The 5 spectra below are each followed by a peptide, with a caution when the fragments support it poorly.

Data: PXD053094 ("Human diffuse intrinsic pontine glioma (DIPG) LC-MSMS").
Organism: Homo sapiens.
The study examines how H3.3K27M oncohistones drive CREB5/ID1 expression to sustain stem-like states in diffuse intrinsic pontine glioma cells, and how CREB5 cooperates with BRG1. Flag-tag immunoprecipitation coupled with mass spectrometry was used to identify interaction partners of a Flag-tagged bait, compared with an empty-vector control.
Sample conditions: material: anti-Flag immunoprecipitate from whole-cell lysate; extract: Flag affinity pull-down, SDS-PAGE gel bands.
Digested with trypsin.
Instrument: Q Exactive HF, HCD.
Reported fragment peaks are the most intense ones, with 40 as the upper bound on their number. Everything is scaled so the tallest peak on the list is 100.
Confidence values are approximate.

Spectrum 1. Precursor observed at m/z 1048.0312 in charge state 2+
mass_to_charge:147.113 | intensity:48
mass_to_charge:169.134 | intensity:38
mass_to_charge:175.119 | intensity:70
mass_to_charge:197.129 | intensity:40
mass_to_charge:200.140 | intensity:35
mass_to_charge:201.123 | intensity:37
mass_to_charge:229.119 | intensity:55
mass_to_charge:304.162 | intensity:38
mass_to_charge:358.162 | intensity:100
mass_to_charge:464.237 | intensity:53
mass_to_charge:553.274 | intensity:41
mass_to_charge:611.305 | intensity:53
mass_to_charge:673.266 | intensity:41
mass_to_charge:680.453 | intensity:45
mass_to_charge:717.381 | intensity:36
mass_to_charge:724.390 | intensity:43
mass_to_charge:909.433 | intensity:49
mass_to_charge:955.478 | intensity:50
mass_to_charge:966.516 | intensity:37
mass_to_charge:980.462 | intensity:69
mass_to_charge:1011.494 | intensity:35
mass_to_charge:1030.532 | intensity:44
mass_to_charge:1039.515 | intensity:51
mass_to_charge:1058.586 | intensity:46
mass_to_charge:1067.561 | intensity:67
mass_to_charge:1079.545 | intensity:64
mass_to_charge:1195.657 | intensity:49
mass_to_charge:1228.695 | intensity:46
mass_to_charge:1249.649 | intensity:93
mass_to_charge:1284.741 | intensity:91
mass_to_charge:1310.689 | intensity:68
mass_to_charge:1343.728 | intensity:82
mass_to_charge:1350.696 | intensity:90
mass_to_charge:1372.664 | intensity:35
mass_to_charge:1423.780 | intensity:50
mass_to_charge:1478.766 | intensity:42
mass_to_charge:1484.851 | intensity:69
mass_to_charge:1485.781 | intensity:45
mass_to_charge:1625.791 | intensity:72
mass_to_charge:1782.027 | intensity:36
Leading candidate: FFTQDIN[+0.9840]GILLDIEAQTR, probability 0.65; alternatively SLQEEHVAVAQLREEAER as its M+1 isotope, probability 0.05; alternatively another sequence or form, probability 0.30
Precursor neutral mass: 2094.048 Da
Peaks accounted for under the best match:
mass_to_charge:147.113 | intensity:48 | ion:?
mass_to_charge:169.134 | intensity:38 | ion:?
mass_to_charge:175.119 | intensity:70 | ion:y(1)
mass_to_charge:197.129 | intensity:40 | ion:?
mass_to_charge:200.140 | intensity:35 | ion:?
mass_to_charge:201.123 | intensity:37 | ion:?
mass_to_charge:229.119 | intensity:55 | ion:?
mass_to_charge:304.162 | intensity:38 | ion:?
mass_to_charge:358.162 | intensity:100 | ion:?
mass_to_charge:464.237 | intensity:53 | ion:?
mass_to_charge:553.274 | intensity:41 | ion:?
mass_to_charge:611.305 | intensity:53 | ion:?
mass_to_charge:673.266 | intensity:41 | ion:?
mass_to_charge:680.453 | intensity:45 | ion:?
mass_to_charge:717.381 | intensity:36 | ion:y(6)
mass_to_charge:724.390 | intensity:43 | ion:?
mass_to_charge:909.433 | intensity:49 | ion:?
mass_to_charge:955.478 | intensity:50 | ion:?
mass_to_charge:966.516 | intensity:37 | ion:?
mass_to_charge:980.462 | intensity:69 | ion:?
mass_to_charge:1011.494 | intensity:35 | ion:?
mass_to_charge:1030.532 | intensity:44 | ion:?
mass_to_charge:1039.515 | intensity:51 | ion:precursor-17(2+)
mass_to_charge:1058.586 | intensity:46 | ion:y(9)
mass_to_charge:1067.561 | intensity:67 | ion:?
mass_to_charge:1079.545 | intensity:64 | ion:?
mass_to_charge:1195.657 | intensity:49 | ion:?
mass_to_charge:1228.695 | intensity:46 | ion:y(11)
mass_to_charge:1249.649 | intensity:93 | ion:?
mass_to_charge:1284.741 | intensity:91 | ion:?
mass_to_charge:1310.689 | intensity:68 | ion:?
mass_to_charge:1343.728 | intensity:82 | ion:y(12)
mass_to_charge:1350.696 | intensity:90 | ion:?
mass_to_charge:1372.664 | intensity:35 | ion:?
mass_to_charge:1423.780 | intensity:50 | ion:?
mass_to_charge:1478.766 | intensity:42 | ion:?
mass_to_charge:1484.851 | intensity:69 | ion:?
mass_to_charge:1485.781 | intensity:45 | ion:?
mass_to_charge:1625.791 | intensity:72 | ion:?
mass_to_charge:1782.027 | intensity:36 | ion:?

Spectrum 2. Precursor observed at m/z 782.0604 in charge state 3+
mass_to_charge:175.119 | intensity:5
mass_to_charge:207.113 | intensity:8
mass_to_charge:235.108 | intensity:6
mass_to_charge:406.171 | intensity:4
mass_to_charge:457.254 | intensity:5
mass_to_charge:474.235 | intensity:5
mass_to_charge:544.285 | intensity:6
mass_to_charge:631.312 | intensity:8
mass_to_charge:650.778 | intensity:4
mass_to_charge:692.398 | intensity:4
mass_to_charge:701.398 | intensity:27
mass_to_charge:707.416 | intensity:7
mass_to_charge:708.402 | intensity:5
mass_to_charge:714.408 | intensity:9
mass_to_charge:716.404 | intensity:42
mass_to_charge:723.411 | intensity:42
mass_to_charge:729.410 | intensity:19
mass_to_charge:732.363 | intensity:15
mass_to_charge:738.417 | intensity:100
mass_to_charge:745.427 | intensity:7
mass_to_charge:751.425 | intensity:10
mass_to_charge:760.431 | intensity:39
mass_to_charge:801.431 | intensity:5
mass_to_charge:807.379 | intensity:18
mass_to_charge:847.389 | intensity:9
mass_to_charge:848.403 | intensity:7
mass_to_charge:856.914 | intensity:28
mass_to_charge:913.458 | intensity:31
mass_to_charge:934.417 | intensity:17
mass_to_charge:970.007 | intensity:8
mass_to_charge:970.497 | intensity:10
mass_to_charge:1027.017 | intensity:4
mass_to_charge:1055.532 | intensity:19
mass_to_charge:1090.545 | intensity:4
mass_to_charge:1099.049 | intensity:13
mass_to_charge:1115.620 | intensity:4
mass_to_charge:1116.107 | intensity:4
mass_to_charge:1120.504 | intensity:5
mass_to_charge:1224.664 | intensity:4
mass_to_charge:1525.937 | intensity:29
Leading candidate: none found
Precursor neutral mass: 2343.159 Da

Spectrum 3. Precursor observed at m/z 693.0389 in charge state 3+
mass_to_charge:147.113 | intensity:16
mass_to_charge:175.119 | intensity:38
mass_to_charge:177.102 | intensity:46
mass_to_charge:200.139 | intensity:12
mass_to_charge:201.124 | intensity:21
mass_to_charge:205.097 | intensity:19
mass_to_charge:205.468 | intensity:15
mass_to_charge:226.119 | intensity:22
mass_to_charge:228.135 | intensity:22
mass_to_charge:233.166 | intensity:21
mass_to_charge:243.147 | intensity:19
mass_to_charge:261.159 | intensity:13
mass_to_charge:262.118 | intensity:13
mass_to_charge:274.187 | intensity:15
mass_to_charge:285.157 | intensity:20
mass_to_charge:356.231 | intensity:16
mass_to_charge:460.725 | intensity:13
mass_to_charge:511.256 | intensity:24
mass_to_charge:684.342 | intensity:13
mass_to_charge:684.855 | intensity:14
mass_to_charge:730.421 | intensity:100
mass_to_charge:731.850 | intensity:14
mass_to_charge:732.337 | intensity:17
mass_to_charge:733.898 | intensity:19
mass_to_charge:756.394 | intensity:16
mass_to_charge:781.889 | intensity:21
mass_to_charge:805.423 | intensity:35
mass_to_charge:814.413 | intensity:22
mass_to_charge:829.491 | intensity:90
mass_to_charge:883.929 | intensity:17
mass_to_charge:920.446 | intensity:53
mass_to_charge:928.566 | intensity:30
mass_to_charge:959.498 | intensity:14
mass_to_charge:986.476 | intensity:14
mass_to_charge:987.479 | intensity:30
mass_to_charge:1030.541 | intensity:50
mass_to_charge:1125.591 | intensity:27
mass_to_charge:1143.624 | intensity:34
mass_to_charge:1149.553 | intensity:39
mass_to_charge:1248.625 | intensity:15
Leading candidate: unknown
Precursor neutral mass: 2076.095 Da

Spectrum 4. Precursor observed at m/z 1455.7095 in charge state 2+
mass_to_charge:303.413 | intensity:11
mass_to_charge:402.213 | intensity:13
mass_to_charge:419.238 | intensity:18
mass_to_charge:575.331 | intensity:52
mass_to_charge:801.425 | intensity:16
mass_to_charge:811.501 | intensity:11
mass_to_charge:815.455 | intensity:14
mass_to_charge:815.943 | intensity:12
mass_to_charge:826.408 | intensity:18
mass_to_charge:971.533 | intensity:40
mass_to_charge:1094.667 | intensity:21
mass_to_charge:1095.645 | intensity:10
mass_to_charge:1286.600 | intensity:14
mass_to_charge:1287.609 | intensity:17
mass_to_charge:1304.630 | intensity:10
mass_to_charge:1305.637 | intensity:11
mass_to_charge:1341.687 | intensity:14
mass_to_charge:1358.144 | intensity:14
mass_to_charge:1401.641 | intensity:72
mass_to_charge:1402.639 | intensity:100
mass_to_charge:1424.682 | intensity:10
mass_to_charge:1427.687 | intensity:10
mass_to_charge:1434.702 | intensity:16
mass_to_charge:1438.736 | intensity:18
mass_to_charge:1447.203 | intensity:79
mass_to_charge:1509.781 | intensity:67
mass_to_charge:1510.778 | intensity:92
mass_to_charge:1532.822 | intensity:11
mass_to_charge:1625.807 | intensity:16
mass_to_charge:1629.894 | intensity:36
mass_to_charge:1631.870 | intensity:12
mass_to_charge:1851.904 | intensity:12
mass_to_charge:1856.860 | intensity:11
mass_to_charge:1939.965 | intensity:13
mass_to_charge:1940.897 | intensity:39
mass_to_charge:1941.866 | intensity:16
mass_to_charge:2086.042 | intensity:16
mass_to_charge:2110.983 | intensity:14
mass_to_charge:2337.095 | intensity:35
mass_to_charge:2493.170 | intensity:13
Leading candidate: VPFALFESFPEDFYVEGLPEGVPFR with a sodium ion in place of a proton (+21.982 Da) (unlocalised), probability 0.40; alternatively another sequence or form, probability 0.60
Precursor neutral mass: 2909.404 Da
Peaks accounted for:
mass_to_charge:303.413 | intensity:11 | ion:?
mass_to_charge:402.213 | intensity:13 | ion:y(3)-17
mass_to_charge:419.238 | intensity:18 | ion:y(3)
mass_to_charge:575.331 | intensity:52 | ion:y(5)
mass_to_charge:801.425 | intensity:16 | ion:y(7)
mass_to_charge:811.501 | intensity:11 | ion:?
mass_to_charge:815.455 | intensity:14 | ion:?
mass_to_charge:815.943 | intensity:12 | ion:?
mass_to_charge:826.408 | intensity:18 | ion:b(7)
mass_to_charge:971.533 | intensity:40 | ion:y(9)
mass_to_charge:1094.667 | intensity:21 | ion:?
mass_to_charge:1095.645 | intensity:10 | ion:?
mass_to_charge:1286.600 | intensity:14 | ion:b(11)
mass_to_charge:1287.609 | intensity:17 | ion:b(11) iso1
mass_to_charge:1304.630 | intensity:10 | ion:?
mass_to_charge:1305.637 | intensity:11 | ion:?
mass_to_charge:1341.687 | intensity:14 | ion:?
mass_to_charge:1358.144 | intensity:14 | ion:?
mass_to_charge:1401.641 | intensity:72 | ion:b(12)
mass_to_charge:1402.639 | intensity:100 | ion:b(12) iso1
mass_to_charge:1424.682 | intensity:10 | ion:?
mass_to_charge:1427.687 | intensity:10 | ion:?
mass_to_charge:1434.702 | intensity:16 | ion:?
mass_to_charge:1438.736 | intensity:18 | ion:?
mass_to_charge:1447.203 | intensity:79 | ion:precursor-17(2+)
mass_to_charge:1509.781 | intensity:67 | ion:y(13)
mass_to_charge:1510.778 | intensity:92 | ion:y(13) iso1
mass_to_charge:1532.822 | intensity:11 | ion:?
mass_to_charge:1625.807 | intensity:16 | ion:?
mass_to_charge:1629.894 | intensity:36 | ion:?
mass_to_charge:1631.870 | intensity:12 | ion:?
mass_to_charge:1851.904 | intensity:12 | ion:?
mass_to_charge:1856.860 | intensity:11 | ion:?
mass_to_charge:1939.965 | intensity:13 | ion:?
mass_to_charge:1940.897 | intensity:39 | ion:?
mass_to_charge:1941.866 | intensity:16 | ion:?
mass_to_charge:2086.042 | intensity:16 | ion:?
mass_to_charge:2110.983 | intensity:14 | ion:?
mass_to_charge:2337.095 | intensity:35 | ion:?
mass_to_charge:2493.170 | intensity:13 | ion:?

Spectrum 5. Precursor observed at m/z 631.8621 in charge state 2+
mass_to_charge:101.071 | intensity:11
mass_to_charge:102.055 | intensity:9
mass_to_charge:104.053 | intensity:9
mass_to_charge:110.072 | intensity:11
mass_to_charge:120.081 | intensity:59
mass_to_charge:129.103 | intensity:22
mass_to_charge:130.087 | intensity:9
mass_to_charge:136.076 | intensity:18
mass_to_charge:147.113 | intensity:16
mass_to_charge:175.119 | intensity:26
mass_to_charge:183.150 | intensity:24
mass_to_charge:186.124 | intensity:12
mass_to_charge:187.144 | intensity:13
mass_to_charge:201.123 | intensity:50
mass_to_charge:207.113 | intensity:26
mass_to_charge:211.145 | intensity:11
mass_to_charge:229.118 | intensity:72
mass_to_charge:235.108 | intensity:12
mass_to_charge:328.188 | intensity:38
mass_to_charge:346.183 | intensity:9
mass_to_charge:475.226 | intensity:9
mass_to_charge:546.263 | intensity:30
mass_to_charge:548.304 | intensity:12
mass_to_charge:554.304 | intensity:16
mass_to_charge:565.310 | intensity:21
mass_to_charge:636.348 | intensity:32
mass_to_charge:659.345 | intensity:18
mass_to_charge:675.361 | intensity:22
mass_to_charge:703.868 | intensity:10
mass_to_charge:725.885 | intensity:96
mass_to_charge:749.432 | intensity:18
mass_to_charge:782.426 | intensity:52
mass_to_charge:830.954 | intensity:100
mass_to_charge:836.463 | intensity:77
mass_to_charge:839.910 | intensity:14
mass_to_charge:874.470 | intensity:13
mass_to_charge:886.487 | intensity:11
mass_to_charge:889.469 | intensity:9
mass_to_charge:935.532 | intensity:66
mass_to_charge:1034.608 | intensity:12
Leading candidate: DLLRQFRTGR as its M+1 isotope, probability 0.50; alternatively another sequence or form, probability 0.50
Precursor neutral mass: 1261.710 Da (M+1 peak)
Peaks accounted for:
mass_to_charge:101.071 | intensity:11 | ion:imm. Q
mass_to_charge:102.055 | intensity:9 | ion:?
mass_to_charge:104.053 | intensity:9 | ion:?
mass_to_charge:110.072 | intensity:11 | ion:?
mass_to_charge:120.081 | intensity:59 | ion:imm. F
mass_to_charge:129.103 | intensity:22 | ion:?
mass_to_charge:130.087 | intensity:9 | ion:?
mass_to_charge:136.076 | intensity:18 | ion:?
mass_to_charge:147.113 | intensity:16 | ion:?
mass_to_charge:175.119 | intensity:26 | ion:y(1)
mass_to_charge:183.150 | intensity:24 | ion:?
mass_to_charge:186.124 | intensity:12 | ion:?
mass_to_charge:187.144 | intensity:13 | ion:?
mass_to_charge:201.123 | intensity:50 | ion:a(2)
mass_to_charge:207.113 | intensity:26 | ion:?
mass_to_charge:211.145 | intensity:11 | ion:?
mass_to_charge:229.118 | intensity:72 | ion:b(2)
mass_to_charge:235.108 | intensity:12 | ion:?
mass_to_charge:328.188 | intensity:38 | ion:?
mass_to_charge:346.183 | intensity:9 | ion:?
mass_to_charge:475.226 | intensity:9 | ion:?
mass_to_charge:546.263 | intensity:30 | ion:?
mass_to_charge:548.304 | intensity:12 | ion:?
mass_to_charge:554.304 | intensity:16 | ion:?
mass_to_charge:565.310 | intensity:21 | ion:?
mass_to_charge:636.348 | intensity:32 | ion:y(5)
mass_to_charge:659.345 | intensity:18 | ion:?
mass_to_charge:675.361 | intensity:22 | ion:?
mass_to_charge:703.868 | intensity:10 | ion:?
mass_to_charge:725.885 | intensity:96 | ion:?
mass_to_charge:749.432 | intensity:18 | ion:?
mass_to_charge:782.426 | intensity:52 | ion:?
mass_to_charge:830.954 | intensity:100 | ion:?
mass_to_charge:836.463 | intensity:77 | ion:?
mass_to_charge:839.910 | intensity:14 | ion:?
mass_to_charge:874.470 | intensity:13 | ion:?
mass_to_charge:886.487 | intensity:11 | ion:?
mass_to_charge:889.469 | intensity:9 | ion:?
mass_to_charge:935.532 | intensity:66 | ion:?
mass_to_charge:1034.608 | intensity:12 | ion:?